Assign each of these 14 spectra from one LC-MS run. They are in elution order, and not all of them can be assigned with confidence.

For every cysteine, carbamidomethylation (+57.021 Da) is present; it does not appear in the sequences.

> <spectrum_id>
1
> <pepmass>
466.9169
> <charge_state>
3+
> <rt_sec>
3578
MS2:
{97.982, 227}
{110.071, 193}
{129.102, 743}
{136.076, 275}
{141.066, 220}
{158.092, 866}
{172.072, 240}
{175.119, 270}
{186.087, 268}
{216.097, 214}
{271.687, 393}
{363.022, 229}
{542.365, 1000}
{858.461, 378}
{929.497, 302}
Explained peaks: 542.365 -> y5; 271.687 -> y5^2+; 858.461 -> y8; 929.497 -> y9; 186.087 -> b2; 129.102 -> y1-18; 158.092 -> a2; 172.072 -> internal-GN
Candidate: NAGNLANSDPAVKK
Confidence: 0.90
Formula: C58H99N19O21
Precursor neutral mass: 1397.729 Da

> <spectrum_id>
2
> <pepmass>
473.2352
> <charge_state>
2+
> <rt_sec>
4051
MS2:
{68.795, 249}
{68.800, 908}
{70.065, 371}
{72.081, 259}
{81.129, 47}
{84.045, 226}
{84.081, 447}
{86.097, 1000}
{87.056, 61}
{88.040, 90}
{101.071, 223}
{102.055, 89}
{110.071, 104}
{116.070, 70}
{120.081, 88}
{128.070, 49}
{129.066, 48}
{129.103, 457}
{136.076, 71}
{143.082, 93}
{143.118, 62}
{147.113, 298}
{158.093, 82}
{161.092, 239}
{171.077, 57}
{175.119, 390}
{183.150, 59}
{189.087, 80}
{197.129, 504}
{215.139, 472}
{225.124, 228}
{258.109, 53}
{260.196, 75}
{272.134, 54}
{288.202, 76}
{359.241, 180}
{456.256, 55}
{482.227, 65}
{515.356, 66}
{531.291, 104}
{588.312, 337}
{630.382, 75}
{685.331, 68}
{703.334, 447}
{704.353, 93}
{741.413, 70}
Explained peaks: 175.119 -> y1; 288.202 -> y2; 359.241 -> y3; 531.291 -> y5; 588.312 -> y6; 703.334 -> y7; 158.093 -> y1-17; 456.256 -> y4-18; 685.331 -> y7-18; 225.124 -> b2-18; 102.055 -> a1; 215.139 -> a2; 84.045 -> imm E-18; 86.097 -> imm L/I; 88.040 -> imm D
Candidate: ELDGGDALR
Confidence: 0.99
Formula: C38H64N12O16
Precursor neutral mass: 944.456 Da

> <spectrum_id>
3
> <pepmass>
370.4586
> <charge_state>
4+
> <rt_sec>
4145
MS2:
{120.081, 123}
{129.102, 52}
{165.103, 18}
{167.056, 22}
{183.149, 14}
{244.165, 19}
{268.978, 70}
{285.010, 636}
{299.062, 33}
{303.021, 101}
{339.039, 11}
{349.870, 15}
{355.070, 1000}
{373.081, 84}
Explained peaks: 244.165 -> y2; 349.870 -> y10^3+; 129.102 -> y1-18; 120.081 -> imm F
Candidate: FQGVPLKGEAHAPK
Confidence: 0.60
Precursor neutral mass: 1477.805 Da

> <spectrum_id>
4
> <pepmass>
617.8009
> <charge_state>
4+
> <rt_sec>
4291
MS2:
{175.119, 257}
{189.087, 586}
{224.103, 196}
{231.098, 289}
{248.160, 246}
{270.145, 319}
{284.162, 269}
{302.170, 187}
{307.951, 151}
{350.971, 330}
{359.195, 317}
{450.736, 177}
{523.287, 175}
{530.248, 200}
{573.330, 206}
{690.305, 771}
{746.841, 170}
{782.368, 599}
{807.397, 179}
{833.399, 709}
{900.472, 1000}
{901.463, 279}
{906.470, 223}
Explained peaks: 248.160 -> y2; 573.330 -> y5; 900.472 -> y8; 450.736 -> y8^2+; 833.399 -> b16^2+; 359.195 -> y3-18
Candidate: GTTEGGDHLSNEELKPTEPVETK
Confidence: 0.60
Precursor neutral mass: 2467.174 Da

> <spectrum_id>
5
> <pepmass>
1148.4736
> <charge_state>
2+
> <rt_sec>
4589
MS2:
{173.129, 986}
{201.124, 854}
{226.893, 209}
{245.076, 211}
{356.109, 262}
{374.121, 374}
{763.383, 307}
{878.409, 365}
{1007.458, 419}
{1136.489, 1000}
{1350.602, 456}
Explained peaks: 763.383 -> y7; 878.409 -> y8; 1007.458 -> y9; 1136.489 -> y10; 1350.602 -> y12; 201.124 -> b2; 173.129 -> a2; 245.076 -> internal-ED; 356.109 -> internal-EED-18; 374.121 -> internal-EED
Candidate: TVEEDENEDVEEDSTGIEEK
Confidence: 0.90
Formula: C91H142N22O47
Precursor neutral mass: 2294.933 Da

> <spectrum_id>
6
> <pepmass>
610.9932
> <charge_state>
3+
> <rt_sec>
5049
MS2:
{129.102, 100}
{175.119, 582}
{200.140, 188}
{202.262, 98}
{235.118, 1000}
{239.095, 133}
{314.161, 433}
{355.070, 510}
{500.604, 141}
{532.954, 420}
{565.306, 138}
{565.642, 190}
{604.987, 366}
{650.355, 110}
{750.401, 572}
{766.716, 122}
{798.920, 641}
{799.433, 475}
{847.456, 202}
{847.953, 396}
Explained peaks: 175.119 -> y1; 750.401 -> y13^2+; 500.604 -> y13^3+; 798.920 -> y14^2+; 532.954 -> y14^3+; 847.456 -> y15^2+; 565.306 -> y15^3+; 235.118 -> b2; 314.161 -> b3-18; 604.987 -> precursor-18^3+; 565.642 -> y15^3+ iso1; 847.953 -> y15^2+ iso1
Candidate: HPPPIVQDRPSAVFDR
Confidence: 0.90
Formula: C82H127N25O23
Precursor neutral mass: 1829.958 Da

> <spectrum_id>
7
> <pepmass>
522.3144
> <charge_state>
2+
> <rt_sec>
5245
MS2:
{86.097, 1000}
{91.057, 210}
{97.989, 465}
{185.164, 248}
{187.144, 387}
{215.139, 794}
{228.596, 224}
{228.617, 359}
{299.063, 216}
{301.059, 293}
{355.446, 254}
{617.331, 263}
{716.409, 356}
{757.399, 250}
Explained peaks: 617.331 -> y6; 716.409 -> y7; 215.139 -> b2; 187.144 -> a2; 86.097 -> imm L/I
Candidate: TLLVGGLQSR
Confidence: 0.90
Formula: C45H82N14O14
Precursor neutral mass: 1042.614 Da

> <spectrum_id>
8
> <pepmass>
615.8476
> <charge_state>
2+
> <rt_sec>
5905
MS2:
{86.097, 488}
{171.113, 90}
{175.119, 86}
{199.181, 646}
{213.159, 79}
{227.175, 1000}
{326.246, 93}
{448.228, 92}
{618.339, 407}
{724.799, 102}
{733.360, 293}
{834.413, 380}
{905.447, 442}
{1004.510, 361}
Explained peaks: 834.413 -> y8; 905.447 -> y9; 1004.510 -> y10; 227.175 -> b2; 326.246 -> b3; 199.181 -> a2; 171.113 -> internal-VA; 213.159 -> internal-LV; 86.097 -> imm L/I
Candidate: ILVANNGLAAM(+15.99)K
Confidence: 0.90
Formula: C53H95N15O16S
Precursor neutral mass: 1229.681 Da

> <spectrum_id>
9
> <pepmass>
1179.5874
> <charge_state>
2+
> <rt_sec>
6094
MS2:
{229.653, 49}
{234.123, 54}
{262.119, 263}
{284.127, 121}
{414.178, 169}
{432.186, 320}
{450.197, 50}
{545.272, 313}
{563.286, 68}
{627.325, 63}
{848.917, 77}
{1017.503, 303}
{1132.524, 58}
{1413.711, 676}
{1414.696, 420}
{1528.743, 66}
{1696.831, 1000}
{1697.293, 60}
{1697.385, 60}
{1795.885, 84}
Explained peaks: 1017.503 -> y9; 1132.524 -> y10; 1413.711 -> y13; 1528.743 -> y14; 1696.831 -> y16; 848.917 -> y16^2+; 1795.885 -> y17; 262.119 -> b2; 450.197 -> b4; 563.286 -> b5; 432.186 -> b4-18; 545.272 -> b5-18; 234.123 -> a2
Candidate: NFSTIVPADPAIDGSQVQNTQR
Confidence: 0.90
Formula: C100H160N30O36
Precursor neutral mass: 2357.160 Da

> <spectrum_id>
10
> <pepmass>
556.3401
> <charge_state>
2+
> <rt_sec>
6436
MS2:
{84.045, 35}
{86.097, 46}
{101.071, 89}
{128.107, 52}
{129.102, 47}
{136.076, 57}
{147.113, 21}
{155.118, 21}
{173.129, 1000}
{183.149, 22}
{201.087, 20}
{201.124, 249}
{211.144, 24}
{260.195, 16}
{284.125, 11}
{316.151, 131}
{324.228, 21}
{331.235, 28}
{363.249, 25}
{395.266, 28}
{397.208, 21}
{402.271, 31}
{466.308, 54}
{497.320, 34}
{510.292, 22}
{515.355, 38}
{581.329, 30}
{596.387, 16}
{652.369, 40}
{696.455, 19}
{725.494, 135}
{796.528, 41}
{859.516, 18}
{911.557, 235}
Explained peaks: 147.113 -> y1; 260.195 -> y2; 331.235 -> y3; 402.271 -> y4; 515.355 -> y5; 725.494 -> y7; 363.249 -> y7^2+; 796.528 -> y8; 911.557 -> y9; 201.124 -> b2; 316.151 -> b3; 129.102 -> y1-18; 173.129 -> a2; 183.149 -> internal-PI-28; 211.144 -> internal-PI; 284.125 -> internal-DAP; 324.228 -> internal-PIL; 395.266 -> internal-APIL; 397.208 -> internal-DAPI; 86.097 -> imm L/I
Candidate: TVDAPILAAIK
Confidence: 0.99
Formula: C51H90N12O15
Precursor neutral mass: 1110.666 Da

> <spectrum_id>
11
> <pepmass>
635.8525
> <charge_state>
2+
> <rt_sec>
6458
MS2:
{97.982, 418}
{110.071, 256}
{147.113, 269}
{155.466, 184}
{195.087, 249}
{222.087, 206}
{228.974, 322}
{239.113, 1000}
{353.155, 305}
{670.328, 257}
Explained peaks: 147.113 -> y1; 239.113 -> b2; 353.155 -> b3; 670.328 -> b6; 110.071 -> imm H
Candidate: THNIGFPLMIK
Confidence: 0.90
Formula: C59H95N15O14S
Precursor neutral mass: 1269.690 Da

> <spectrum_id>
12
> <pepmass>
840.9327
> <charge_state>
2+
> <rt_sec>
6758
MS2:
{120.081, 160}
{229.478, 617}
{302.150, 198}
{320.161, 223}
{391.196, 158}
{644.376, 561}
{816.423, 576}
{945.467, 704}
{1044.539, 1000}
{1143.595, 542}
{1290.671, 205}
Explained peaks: 644.376 -> y6; 816.423 -> y8; 945.467 -> y9; 1044.539 -> y10; 1143.595 -> y11; 1290.671 -> y12; 320.161 -> b3; 391.196 -> b4; 302.150 -> b3-18; 120.081 -> imm F
Candidate: AFTAFVVEGDTPGLTR
Confidence: 0.90
Formula: C76H117N19O24
Precursor neutral mass: 1679.851 Da

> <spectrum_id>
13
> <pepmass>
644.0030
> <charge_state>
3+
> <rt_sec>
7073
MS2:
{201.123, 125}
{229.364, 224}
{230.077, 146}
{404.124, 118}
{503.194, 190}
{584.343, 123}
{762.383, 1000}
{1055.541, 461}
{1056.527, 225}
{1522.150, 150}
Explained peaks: 762.383 -> y6; 584.343 -> b5; 1055.541 -> b9; 230.077 -> internal-ND; 404.124 -> internal-CQD; 503.194 -> internal-NDIC
Candidate: VKVEQELNDICQDVLK
Confidence: 0.60
Precursor neutral mass: 1928.987 Da

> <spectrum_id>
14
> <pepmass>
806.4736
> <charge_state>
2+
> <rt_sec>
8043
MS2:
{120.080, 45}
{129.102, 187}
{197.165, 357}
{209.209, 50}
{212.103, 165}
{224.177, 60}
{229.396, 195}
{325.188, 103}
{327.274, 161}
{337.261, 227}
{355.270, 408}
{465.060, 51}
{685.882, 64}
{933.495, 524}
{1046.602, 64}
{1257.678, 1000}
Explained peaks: 933.495 -> y7; 1257.678 -> y10; 685.882 -> y11^2+; 355.270 -> b3; 224.177 -> b2-18; 337.261 -> b3-18; 327.274 -> a3; 212.103 -> internal-PN; 325.188 -> internal-IPN; 120.080 -> imm F
Candidate: KLIPNIPFQCLLR
Confidence: 0.90
Formula: C75H126N20O17S
Precursor neutral mass: 1610.933 Da

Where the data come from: Species sampled: Caenorhabditis elegans. The study asks how C. elegans encodes a learned salt concentration, and seeks neuronal targets of the kinase PKC-1. Neuron-specific proteins were biotinylated by pan-neuronal TurboID and enriched with streptavidin. Total and phosphopeptide profiles were then compared between pkc-1 loss-of-function mutants and worms expressing gain-of-function pkc-1 pan-neuronally, in triplicate. Experimental condition: material: whole animals, neuronal proteins labelled by TurboID; genotype: pkc-1(nj3) loss of function; pan-neuronal TurboID; time: young adult; extract: streptavidin-enriched proteins, total peptides. Protein digestion was performed with trypsin. Fragmentation was carried out by HCD, with Q Exactive HF as the instrument.